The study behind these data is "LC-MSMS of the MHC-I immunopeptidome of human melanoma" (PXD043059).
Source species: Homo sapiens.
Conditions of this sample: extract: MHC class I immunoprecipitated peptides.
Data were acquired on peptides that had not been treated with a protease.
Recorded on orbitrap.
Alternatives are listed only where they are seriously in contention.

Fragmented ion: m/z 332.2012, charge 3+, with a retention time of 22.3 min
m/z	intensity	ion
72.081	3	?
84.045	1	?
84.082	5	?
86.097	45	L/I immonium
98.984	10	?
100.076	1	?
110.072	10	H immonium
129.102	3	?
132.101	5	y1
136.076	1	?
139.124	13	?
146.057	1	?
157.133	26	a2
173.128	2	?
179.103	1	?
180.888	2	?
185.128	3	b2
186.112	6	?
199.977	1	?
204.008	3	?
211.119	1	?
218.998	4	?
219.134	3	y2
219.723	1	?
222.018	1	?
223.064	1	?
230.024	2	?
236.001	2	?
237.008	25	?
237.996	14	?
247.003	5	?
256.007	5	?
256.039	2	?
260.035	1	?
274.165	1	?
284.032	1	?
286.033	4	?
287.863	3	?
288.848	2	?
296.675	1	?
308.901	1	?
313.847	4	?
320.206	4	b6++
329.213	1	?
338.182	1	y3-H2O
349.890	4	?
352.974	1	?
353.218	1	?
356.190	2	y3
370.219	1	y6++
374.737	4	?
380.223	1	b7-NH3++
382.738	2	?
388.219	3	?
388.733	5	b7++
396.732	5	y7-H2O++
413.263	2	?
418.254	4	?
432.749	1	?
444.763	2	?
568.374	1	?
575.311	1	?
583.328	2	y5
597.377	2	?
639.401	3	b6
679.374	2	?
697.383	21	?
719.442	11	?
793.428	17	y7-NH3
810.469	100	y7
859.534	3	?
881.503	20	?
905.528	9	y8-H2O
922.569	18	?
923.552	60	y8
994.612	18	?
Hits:
1) AIARARHSL (0.98)
Molecular formula: C42H75N17O11 | Calculated mass: 993.5832 Da | Precursor mass error: -1.4 ppm | Explained intensity: 54% | Bond coverage: 7 of 8 | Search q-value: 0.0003 | Taxon: Homo sapiens | Neutral mass: 993.582 Da